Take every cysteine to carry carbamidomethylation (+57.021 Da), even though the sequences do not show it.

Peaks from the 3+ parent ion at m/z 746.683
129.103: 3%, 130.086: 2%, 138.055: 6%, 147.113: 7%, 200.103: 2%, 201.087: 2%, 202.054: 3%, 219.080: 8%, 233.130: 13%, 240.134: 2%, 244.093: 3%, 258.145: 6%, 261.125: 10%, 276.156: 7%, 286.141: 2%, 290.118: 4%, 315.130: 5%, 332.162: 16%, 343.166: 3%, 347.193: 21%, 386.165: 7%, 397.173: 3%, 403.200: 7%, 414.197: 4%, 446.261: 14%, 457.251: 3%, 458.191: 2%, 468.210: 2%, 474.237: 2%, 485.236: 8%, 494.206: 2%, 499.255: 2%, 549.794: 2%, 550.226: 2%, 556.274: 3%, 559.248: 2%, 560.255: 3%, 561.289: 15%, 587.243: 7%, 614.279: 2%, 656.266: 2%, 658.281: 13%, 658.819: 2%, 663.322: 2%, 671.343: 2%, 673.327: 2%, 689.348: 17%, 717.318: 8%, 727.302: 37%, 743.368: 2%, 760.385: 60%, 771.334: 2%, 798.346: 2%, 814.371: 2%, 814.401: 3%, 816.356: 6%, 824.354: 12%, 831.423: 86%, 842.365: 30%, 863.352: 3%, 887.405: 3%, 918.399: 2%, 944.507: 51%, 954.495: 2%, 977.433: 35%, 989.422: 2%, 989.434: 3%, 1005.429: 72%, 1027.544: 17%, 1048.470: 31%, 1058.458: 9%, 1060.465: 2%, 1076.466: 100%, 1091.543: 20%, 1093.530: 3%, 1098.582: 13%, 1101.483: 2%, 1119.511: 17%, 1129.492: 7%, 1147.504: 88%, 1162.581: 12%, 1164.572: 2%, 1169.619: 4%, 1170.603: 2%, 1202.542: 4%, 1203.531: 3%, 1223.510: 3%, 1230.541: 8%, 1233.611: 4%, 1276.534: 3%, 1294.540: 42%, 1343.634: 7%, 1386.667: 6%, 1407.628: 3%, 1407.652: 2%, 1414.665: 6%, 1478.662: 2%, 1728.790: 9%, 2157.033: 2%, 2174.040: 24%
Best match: ADRDEASPYAAM[Oxidation]LAAQDVAEK
P(correct): 0.99
Elemental formula: C93H148N26O36S; Theoretical neutral mass: 2237.0270 Da; Share of listed intensity explained: 87%; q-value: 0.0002; Stretches of unproven order: A1-E5, S7-P8
Annotation: 129.103 is y1-H2O, 130.086 is y1-NH3, 147.113 is y1, 200.103 is internal AQ, 201.087 is internal EA, 219.080 is internal AM[Oxidation], 233.130 is internal PY-CO, 244.093 is internal QD, 258.145 is y2-H2O, 261.125 is internal PY, 276.156 is y2, 286.141 is internal DVA, 290.118 is internal AAM[Oxidation], 315.130 is internal AQD, 332.162 is internal PYA, 347.193 is y3, 386.165 is internal AAQD, 403.200 is internal PYAA, 414.197 is internal AQDV, 446.261 is y4, 559.248 is a5, 561.289 is y5, 587.243 is b5, 658.281 is b6, 663.322 is internal PYAAM[Oxidation]L, 671.343 is y6-H2O, 689.348 is y6, 727.302 is b7-H2O, 760.385 is y7, 814.371 is a8, 814.401 is y8-NH3, 824.354 is b8-H2O, 831.423 is y8, 842.365 is b8, 944.507 is y9, 977.433 is a9, 1005.429 is b9, 1027.544 is y10-CH4SO, 1048.470 is a10, 1058.458 is b10-H2O, 1076.466 is b10, 1091.543 is y10, 1098.582 is y11-CH4SO, 1119.511 is a11, 1129.492 is b11-H2O, 1147.504 is b11, 1162.581 is y11, 1169.619 is y12-CH4SO, 1230.541 is b12-CH4SO, 1233.611 is y12, 1276.534 is b12-H2O, 1294.540 is b12, 1343.634 is b13-CH4SO, 1407.628 is b13, 1414.665 is b14-CH4SO, 1478.662 is b14, 1728.790 is b17-CH4SO

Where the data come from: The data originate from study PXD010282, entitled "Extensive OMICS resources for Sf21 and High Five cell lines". The study's record names Spodoptera frugiperda and Trichoplusia ni. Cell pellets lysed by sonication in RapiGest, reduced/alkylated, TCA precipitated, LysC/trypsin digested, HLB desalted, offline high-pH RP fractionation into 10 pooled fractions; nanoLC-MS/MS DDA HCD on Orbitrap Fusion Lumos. Experimental condition: strain: High Five; material: cells; extract: tryptic peptides, high pH reversed-phase prefractionated; method: MaxQuant Andromeda peak list, HCD FTMS. Enzyme used for proteolysis: trypsin. The peak lists were processed by MaxQuant, which moves fragments of known charge to their 1+ m/z.